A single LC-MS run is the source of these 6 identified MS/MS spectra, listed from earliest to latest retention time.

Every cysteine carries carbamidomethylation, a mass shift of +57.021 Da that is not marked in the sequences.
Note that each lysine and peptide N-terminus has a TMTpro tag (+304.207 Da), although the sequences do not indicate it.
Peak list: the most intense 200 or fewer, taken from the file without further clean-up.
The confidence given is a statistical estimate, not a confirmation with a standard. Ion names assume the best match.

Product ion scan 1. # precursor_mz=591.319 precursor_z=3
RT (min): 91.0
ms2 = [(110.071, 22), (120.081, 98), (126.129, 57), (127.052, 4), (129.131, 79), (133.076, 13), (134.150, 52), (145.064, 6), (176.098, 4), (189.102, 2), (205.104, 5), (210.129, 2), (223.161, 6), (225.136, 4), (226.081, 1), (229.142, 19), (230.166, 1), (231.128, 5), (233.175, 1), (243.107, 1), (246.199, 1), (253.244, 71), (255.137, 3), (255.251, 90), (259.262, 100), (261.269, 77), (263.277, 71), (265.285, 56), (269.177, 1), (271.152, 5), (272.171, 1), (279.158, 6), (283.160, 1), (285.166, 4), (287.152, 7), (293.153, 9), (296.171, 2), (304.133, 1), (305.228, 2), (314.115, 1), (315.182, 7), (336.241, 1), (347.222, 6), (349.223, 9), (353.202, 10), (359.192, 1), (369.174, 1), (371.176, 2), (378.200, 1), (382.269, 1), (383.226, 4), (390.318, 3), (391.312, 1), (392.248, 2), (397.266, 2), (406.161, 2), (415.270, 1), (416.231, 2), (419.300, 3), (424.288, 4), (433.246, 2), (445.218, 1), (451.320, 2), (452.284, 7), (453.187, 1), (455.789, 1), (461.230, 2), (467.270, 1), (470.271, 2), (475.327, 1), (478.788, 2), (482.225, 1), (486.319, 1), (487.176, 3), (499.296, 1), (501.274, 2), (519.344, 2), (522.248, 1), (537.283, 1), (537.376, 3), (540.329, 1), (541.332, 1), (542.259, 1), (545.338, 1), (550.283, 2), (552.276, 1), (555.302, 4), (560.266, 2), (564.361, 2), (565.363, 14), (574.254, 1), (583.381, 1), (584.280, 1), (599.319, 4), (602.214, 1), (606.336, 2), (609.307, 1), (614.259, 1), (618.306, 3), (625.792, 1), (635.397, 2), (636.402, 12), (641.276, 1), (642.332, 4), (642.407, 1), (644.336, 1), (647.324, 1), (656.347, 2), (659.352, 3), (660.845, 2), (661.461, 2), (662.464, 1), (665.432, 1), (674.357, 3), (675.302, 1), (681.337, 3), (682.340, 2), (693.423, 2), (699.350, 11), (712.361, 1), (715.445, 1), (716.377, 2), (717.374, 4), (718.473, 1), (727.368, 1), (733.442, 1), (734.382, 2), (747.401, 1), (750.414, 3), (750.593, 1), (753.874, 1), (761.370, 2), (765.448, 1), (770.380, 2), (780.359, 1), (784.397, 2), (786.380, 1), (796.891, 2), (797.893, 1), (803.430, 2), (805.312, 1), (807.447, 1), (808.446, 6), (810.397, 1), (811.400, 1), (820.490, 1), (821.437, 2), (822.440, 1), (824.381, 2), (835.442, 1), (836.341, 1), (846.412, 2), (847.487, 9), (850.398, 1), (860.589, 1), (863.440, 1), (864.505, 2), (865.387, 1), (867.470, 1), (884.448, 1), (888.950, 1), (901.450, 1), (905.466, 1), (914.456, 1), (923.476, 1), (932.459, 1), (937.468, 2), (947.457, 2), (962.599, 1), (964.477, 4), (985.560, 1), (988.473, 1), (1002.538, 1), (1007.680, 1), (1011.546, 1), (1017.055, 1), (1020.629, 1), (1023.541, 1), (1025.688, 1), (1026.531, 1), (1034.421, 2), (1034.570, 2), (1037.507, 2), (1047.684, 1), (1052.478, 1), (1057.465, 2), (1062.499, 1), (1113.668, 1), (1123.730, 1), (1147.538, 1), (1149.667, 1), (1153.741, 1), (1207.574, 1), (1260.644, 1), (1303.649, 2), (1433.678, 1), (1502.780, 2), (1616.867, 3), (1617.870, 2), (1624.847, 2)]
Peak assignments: 120.08 imm(F), 126.13 reporter, 129.13 reporter, 134.15 reporter, 272.17 y2, 424.29 a1, 452.28 b1, 537.38 a2, 555.30 y5-NH3, 565.36 b2, 642.33 y6-NH3, 659.35 y6, 660.85 y12++, 665.43 a3, 693.42 b3, 699.35 y7-NH3, 716.38 y7, 808.45 b4, 846.41 y8-NH3, 863.44 y8, 947.46 y9-NH3, 964.48 y9, 1062.50 y10-NH3, 1207.57 y11, 1303.65 y12-NH3
Suggested sequence: FLQDTFGSSGRPR
Estimated confidence: confident
Modified residues: only the fixed ones
Formula: C72[13C]7H123N21[15N]2O23

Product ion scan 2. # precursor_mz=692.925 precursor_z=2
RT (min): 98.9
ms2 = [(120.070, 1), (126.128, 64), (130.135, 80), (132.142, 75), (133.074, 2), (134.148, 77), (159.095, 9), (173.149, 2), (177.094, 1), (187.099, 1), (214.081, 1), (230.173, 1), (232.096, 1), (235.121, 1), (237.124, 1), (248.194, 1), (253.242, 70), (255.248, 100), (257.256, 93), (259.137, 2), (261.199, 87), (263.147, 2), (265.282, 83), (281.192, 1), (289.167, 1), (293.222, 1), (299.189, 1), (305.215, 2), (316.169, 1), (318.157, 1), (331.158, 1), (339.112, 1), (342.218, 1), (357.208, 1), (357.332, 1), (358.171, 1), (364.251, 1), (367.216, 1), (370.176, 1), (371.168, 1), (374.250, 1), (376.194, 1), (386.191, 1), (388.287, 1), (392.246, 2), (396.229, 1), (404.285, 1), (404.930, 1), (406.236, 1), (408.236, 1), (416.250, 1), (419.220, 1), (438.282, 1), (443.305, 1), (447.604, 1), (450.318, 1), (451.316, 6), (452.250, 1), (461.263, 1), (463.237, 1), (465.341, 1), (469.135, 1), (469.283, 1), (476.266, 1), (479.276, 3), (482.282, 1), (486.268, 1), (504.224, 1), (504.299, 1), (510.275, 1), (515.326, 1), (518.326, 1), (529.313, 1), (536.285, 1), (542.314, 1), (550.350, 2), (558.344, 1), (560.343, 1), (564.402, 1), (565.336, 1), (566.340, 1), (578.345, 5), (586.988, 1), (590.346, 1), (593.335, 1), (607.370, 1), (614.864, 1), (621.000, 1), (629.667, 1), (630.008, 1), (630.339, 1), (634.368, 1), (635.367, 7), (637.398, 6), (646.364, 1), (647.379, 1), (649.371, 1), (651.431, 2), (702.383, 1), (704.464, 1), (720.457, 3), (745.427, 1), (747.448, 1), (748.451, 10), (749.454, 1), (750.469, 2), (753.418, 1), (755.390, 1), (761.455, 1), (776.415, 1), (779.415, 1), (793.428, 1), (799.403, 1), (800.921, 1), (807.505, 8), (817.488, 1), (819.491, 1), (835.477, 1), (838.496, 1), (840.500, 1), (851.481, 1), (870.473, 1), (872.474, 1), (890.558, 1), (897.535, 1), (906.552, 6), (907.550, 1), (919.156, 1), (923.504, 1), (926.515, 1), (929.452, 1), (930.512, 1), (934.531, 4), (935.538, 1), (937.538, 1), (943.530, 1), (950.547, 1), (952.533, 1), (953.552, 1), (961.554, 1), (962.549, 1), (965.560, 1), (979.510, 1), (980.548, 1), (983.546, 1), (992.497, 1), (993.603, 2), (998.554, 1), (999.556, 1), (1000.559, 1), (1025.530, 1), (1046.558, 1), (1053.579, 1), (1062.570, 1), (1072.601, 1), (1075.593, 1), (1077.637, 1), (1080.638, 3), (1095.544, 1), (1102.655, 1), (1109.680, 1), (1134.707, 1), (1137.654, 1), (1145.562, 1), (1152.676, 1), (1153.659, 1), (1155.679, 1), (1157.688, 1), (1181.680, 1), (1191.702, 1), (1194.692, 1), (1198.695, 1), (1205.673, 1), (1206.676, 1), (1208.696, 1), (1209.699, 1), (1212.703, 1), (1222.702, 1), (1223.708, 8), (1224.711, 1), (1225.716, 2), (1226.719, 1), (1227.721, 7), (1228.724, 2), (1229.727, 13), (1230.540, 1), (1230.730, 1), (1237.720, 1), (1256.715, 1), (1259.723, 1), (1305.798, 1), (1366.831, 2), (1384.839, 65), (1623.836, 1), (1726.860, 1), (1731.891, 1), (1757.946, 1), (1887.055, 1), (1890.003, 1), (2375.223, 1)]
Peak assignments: 126.13 reporter, 130.14 reporter, 132.14 reporter, 134.15 reporter, 305.22 intact tag, 364.25 a1, 392.25 b1, 451.32 y1, 461.26 b2-H2O, 479.28 b2, 550.35 a3, 578.35 b3, 607.37 a4, 635.37 b4, 637.40 y2, 720.46 a5, 748.45 b5, 749.45 b5 13C, 807.51 y4, 934.53 b6, 935.54 b6 13C, 993.60 y6, 1384.84 precursor
Suggested sequence: SSVGLWK
Estimated confidence: fairly confident
Modified residues: only the fixed ones
Formula: C52[13C]14H107N11[15N]4O16

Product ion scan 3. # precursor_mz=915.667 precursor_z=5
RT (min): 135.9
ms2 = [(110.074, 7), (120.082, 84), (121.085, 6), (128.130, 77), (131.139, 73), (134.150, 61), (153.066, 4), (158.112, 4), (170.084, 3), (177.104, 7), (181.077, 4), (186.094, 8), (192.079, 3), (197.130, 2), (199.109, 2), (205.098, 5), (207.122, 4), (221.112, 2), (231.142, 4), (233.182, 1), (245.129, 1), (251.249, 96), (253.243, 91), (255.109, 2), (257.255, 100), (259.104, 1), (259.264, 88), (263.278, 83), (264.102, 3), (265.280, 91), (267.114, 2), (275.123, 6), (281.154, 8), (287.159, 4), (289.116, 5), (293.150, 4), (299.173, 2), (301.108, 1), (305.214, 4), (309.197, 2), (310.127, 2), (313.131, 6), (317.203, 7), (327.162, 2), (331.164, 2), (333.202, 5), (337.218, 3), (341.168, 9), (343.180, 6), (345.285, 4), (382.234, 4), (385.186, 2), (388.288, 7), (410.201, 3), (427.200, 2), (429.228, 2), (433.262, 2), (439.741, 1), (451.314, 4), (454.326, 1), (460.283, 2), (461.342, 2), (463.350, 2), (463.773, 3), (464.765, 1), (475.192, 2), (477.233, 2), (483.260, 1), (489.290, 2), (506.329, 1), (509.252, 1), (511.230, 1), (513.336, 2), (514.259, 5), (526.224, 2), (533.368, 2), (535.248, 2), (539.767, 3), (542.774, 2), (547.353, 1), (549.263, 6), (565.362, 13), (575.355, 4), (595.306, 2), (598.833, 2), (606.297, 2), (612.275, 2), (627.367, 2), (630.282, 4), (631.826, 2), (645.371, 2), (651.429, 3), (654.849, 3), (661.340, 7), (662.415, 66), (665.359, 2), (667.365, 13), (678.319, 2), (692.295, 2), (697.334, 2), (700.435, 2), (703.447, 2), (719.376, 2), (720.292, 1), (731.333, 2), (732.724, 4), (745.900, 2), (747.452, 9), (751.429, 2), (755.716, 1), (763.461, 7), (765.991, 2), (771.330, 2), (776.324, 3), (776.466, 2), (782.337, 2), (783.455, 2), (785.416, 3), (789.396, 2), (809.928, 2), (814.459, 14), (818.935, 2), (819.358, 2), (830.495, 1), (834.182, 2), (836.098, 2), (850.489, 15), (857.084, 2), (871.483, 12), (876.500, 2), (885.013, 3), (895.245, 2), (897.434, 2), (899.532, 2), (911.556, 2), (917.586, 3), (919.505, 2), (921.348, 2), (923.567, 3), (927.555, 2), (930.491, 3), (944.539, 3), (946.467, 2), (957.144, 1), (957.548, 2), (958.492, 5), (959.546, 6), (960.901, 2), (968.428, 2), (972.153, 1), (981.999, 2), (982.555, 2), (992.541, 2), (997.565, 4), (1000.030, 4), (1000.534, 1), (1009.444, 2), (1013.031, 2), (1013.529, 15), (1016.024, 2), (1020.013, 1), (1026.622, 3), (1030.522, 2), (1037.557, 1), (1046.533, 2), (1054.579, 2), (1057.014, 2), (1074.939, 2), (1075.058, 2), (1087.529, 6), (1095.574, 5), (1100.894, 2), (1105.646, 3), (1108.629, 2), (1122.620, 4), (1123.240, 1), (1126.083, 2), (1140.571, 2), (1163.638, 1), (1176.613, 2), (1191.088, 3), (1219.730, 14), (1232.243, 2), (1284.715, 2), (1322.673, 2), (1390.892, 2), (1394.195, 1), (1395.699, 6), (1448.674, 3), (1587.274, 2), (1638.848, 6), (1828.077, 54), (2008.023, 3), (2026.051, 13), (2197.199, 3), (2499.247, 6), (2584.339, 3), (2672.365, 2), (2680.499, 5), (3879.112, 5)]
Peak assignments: 120.08 imm(F), 121.09 imm(F) 13C, 128.13 reporter, 131.14 reporter, 134.15 reporter, 259.10 internal SGGG, 289.12 internal SSGG, 305.21 intact tag, 382.23 y4++, 451.31 y1, 547.35 y2-H2O, 565.36 y2, 662.42 y3, 667.37 b4, 763.46 y4, 850.49 y5, 930.49 a7, 958.49 b7, 997.57 y6, 1013.53 b14++, 1037.56 y7-NH3, 1054.58 y7, 1126.08 b17++, 1176.61 b18++, 1191.09 y22++, 1394.20 b23++, 2008.02 b14-H2O, 2026.05 b14, 2499.25 b19
Suggested sequence: TFGGFGSSSFGEQKPAGTFSSGGGSVASQGFGFSTPNK
Estimated confidence: fairly confident
Modified residues: only the fixed ones
Formula: C186[13C]21H308N46[15N]6O64

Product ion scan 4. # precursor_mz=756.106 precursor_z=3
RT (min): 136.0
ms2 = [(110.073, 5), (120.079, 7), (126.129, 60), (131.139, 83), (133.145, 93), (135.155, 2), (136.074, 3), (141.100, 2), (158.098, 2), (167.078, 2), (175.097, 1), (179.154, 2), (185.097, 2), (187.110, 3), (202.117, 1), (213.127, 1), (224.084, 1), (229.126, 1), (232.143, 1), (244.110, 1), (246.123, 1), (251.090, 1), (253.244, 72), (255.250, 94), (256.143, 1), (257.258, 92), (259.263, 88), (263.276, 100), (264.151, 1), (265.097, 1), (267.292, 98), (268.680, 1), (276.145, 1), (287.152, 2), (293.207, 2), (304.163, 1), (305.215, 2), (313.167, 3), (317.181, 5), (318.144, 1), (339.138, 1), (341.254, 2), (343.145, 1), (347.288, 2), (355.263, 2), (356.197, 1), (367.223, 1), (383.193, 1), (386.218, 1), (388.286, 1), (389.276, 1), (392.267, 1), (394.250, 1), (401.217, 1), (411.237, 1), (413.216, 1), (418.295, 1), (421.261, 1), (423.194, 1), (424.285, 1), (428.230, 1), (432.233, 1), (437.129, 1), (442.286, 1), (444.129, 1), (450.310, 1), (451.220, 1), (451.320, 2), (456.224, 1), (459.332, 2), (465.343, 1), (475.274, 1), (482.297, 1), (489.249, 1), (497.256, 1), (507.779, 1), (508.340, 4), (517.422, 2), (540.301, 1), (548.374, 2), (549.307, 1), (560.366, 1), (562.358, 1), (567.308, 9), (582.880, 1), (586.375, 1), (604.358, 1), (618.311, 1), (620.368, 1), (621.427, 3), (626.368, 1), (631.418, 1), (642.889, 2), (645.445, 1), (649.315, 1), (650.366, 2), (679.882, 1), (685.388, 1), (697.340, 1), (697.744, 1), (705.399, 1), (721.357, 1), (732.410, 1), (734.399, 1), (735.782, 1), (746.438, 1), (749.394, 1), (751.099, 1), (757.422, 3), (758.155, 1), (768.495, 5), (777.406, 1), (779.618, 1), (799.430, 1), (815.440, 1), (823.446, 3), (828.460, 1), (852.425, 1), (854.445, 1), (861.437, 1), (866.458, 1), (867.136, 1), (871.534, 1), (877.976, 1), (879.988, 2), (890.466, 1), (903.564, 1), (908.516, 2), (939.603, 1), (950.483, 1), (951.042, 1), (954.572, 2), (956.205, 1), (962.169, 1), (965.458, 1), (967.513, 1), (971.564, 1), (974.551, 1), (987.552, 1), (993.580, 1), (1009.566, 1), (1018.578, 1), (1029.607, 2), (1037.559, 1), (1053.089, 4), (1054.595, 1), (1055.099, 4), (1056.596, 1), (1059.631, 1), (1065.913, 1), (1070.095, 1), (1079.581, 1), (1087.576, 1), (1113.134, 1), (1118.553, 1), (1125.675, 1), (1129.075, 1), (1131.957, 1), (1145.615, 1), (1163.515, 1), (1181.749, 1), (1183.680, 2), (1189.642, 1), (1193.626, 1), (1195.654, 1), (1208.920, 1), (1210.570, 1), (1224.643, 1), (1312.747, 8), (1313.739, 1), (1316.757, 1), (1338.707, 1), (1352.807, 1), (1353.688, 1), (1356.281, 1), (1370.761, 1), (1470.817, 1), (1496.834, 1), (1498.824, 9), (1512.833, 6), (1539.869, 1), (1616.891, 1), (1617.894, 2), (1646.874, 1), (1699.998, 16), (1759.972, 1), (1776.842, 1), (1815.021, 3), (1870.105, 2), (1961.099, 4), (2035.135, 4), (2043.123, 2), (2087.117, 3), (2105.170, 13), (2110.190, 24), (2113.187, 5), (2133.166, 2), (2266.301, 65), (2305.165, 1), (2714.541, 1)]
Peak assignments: 120.08 imm(F), 126.13 reporter, 131.14 reporter, 133.15 reporter, 135.16 reporter, 305.22 intact tag, 424.29 a1, 451.32 y1, 508.34 y2, 549.31 b2-H2O, 567.31 b2, 621.43 y3, 768.50 y4, 823.45 b8++, 879.99 b9++, 954.57 y5, 1183.68 b5, 1312.75 b6, 1313.74 b6 13C, 1470.82 a7, 1498.82 b7, 1700.00 y9, 1815.02 y10, 2266.30 precursor
Suggested sequence: FDPSKEWFLGK
Estimated confidence: fairly confident
Modified residues: only the fixed ones
Formula: C90[13C]21H167N17[15N]6O26

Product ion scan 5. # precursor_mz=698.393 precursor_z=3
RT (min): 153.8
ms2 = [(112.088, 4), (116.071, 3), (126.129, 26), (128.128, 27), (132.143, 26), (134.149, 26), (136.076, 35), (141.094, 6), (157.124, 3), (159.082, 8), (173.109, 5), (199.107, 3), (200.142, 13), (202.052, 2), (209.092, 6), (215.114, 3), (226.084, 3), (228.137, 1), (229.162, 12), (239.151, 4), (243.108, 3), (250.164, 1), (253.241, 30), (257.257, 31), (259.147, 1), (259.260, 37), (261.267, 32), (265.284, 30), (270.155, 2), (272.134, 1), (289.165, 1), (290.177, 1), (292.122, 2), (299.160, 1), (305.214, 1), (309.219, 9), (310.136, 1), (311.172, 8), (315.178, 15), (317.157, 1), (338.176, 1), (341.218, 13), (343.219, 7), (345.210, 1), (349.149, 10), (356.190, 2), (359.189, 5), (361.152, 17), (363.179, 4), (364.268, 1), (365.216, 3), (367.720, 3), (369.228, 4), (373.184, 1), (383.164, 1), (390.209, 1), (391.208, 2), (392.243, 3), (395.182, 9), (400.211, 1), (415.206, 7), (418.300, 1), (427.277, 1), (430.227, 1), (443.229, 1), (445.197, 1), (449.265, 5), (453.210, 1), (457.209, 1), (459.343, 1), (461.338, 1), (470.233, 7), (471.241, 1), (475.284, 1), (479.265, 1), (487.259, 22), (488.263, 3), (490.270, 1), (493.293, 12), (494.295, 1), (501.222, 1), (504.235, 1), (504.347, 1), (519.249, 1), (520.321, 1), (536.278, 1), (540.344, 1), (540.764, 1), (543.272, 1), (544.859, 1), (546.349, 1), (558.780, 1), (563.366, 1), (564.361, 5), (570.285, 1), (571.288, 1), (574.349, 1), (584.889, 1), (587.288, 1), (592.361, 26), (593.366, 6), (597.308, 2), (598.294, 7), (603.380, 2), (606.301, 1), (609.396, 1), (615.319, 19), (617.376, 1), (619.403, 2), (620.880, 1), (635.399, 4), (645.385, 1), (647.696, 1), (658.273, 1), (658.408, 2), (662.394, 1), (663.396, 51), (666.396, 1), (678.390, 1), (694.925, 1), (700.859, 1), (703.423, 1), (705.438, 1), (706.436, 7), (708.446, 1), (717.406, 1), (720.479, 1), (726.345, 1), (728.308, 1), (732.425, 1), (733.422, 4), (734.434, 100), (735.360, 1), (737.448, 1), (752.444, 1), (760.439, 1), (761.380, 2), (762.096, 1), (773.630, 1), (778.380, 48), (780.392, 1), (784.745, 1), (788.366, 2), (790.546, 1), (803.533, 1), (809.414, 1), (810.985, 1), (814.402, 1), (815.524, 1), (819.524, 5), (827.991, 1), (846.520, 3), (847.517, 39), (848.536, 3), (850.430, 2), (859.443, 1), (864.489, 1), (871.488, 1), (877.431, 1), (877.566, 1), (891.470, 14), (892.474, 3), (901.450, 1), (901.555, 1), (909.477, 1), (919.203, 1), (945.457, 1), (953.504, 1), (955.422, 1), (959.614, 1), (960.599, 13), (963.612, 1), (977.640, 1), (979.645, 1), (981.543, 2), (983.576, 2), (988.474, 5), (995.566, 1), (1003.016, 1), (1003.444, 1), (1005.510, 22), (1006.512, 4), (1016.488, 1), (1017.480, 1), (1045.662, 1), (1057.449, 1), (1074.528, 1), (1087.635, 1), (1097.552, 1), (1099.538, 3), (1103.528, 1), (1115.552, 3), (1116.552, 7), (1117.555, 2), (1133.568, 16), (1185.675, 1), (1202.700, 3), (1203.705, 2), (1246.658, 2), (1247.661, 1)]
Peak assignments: 112.09 imm(R-NH3), 126.13 reporter, 128.13 reporter, 132.14 reporter, 134.15 reporter, 136.08 imm(Y), 199.11 internal PT, 215.11 y2-NH3, 243.11 internal QN, 272.13 y3-NH3, 289.17 y3, 299.16 y6-H2O++, 305.21 intact tag, 356.19 internal LQN, 373.18 y4-NH3, 390.21 y4, 392.24 b1, 470.23 y5-NH3, 471.24 y5-NH3 13C, 475.28 b2-H2O, 487.26 y5, 488.26 y5 13C, 493.29 b2, 494.30 b2 13C, 558.78 y10-NH3++, 564.36 a3, 574.35 b3-H2O, 592.36 b3, 593.37 b3 13C, 597.31 y6-H2O, 598.29 y6-NH3, 615.32 y6, 635.40 a4, 645.39 b4-H2O, 663.40 b4, 706.44 a5, 734.43 b5, 778.38 y7, 819.52 a6, 847.52 b6, 891.47 y8, 892.47 y8 13C, 960.60 b7, 988.47 y9-NH3, 1005.51 y9, 1006.51 y9 13C, 1115.55 y10-H2O, 1116.55 y10-NH3, 1117.56 y10-NH3 13C, 1133.57 y10, 1185.68 b9-NH3, 1202.70 b9, 1203.71 b9 13C, 1246.66 y11, 1247.66 y11 13C
Suggested sequence: STVAALLQNLYQPTGGR
Estimated confidence: confident
Modified residues: only the fixed ones
Formula: C86[13C]7H154N24[15N]2O28

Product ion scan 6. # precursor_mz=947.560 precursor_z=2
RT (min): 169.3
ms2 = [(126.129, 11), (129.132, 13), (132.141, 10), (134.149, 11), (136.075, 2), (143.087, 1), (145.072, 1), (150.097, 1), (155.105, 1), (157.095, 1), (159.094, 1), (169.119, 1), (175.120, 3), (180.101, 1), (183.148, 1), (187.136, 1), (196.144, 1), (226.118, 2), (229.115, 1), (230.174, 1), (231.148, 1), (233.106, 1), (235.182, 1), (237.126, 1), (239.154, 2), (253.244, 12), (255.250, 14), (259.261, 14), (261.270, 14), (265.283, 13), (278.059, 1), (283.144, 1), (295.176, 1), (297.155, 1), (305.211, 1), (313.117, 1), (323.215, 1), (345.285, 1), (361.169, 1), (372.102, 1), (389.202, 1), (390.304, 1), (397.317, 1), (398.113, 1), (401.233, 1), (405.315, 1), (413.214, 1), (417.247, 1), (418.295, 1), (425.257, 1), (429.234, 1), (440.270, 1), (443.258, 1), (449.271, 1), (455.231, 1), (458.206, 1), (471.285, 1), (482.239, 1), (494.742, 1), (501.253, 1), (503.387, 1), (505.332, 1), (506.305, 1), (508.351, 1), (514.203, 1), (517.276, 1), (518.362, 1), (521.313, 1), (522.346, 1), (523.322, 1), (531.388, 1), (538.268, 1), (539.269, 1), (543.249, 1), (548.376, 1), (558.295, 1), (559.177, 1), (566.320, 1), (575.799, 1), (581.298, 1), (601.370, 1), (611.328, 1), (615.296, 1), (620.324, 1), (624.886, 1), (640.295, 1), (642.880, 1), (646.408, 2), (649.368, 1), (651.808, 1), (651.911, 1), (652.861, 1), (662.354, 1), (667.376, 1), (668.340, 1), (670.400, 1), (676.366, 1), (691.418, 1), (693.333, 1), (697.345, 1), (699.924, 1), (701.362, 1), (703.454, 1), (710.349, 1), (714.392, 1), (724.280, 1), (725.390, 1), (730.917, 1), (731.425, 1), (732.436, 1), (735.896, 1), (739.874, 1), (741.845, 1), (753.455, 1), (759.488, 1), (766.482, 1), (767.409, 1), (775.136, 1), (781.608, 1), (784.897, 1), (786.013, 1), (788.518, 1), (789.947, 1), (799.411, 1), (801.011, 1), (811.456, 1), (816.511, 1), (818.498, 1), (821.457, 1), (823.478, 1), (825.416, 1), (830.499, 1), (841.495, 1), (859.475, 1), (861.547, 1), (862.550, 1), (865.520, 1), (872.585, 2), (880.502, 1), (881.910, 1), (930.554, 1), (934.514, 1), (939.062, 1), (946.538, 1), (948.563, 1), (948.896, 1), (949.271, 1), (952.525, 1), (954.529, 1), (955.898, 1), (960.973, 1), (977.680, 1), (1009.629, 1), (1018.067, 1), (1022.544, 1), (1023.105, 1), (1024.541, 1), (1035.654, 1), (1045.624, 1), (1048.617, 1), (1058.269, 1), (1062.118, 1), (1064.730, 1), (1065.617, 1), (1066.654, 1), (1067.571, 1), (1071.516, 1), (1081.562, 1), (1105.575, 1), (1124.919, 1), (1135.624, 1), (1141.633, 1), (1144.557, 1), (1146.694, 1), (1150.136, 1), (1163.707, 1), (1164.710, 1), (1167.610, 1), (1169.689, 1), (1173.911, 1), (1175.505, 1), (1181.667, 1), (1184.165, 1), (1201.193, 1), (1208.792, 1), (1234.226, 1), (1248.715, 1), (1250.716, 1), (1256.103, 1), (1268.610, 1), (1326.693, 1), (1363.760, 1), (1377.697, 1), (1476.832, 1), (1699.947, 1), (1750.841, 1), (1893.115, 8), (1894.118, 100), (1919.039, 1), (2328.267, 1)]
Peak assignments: 126.13 reporter, 129.13 reporter, 132.14 reporter, 134.15 reporter, 136.08 imm(Y), 175.12 y1, 390.30 a1, 418.30 b1, 503.39 a2, 506.31 y4, 531.39 b2, 646.41 b3, 714.39 y6-NH3, 731.43 y6, 759.49 b4, 859.48 y7, 872.59 b5, 939.06 precursor-NH3++, 1022.54 y8, 1035.65 b6, 1135.62 y9, 1146.69 b7-NH3, 1163.71 b7, 1164.71 b7 13C, 1248.72 y10, 1363.76 y11, 1476.83 y12, 1894.12 precursor
Suggested sequence: IIDIIYQPQAIFR
Estimated confidence: fairly confident
Modified residues: only the fixed ones
Formula: C84[13C]7H145N19[15N]2O22

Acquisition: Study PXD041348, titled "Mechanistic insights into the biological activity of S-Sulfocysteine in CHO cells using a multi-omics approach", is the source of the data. Species sampled: Cricetulus griseus. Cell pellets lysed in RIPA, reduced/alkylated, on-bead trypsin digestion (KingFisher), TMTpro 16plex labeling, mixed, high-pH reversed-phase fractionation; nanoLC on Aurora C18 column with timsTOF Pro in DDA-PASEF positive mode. Recorded for this sample: run type: fraction series; strain: CHO-K1 GS; material: cells; extract: tryptic peptides, high pH reversed-phase fraction; fraction: fraction 4. Proteins were cut into peptides with trypsin. Instrument = timsTOF Pro.